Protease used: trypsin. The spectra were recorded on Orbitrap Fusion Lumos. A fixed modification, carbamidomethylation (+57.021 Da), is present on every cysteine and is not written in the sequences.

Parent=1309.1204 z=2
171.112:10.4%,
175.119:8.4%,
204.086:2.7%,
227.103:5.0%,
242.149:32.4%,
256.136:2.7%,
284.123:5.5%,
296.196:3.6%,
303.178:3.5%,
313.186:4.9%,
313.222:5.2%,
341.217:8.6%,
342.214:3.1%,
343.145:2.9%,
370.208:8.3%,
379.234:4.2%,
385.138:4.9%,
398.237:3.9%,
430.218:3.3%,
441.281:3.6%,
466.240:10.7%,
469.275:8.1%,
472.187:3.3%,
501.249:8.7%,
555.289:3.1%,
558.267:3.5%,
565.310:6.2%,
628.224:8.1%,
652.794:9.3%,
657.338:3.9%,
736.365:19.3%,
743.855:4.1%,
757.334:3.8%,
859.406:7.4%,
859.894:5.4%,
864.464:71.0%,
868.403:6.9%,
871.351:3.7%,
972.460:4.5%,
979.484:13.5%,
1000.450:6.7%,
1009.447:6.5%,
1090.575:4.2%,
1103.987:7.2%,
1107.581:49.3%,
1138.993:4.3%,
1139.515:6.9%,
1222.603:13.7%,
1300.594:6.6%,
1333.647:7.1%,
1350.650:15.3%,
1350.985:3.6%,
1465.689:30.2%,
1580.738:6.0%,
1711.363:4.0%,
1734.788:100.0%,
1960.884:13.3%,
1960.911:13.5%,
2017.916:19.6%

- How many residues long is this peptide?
  The peptide has 25 residues.

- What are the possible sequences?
  AVAVAGMGPEPGDDQDKDKGNVYQR, probability 99%

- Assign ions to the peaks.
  [(175.119, "y1"), (303.178, "y2"), (466.240, "y3"), (565.310, "y4"), (736.365, "y6"), (864.464, "y7"), (979.484, "y8"), (1107.581, "y9"), (1222.603, "y10"), (1350.650, "y11"), (1465.689, "y12"), (1580.738, "y13"), (1734.788, "y15"), (1960.911, "y17"), (2017.916, "y18"), (1009.447, "y18²⁺"), (1138.993, "y21²⁺"), (171.112, "b2"), (242.149, "b3"), (341.217, "b4"), (469.275, "b6"), (657.338, "b8"), (1090.575, "y9-NH3"), (1333.647, "y11-NH3"), (859.406, "y15-NH3²⁺"), (1000.450, "y18-H2O²⁺"), (313.222, "a4"), (441.281, "a6"), (1300.594, "parent-NH3²⁺"), (227.103, "internal-PE"), (284.123, "internal-GPE")]

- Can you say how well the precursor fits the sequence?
  The m/z should be 1309.1192 in theory, so the error is +0.9 ppm.

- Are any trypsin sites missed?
  Total missed: 2 (after K17 and K19).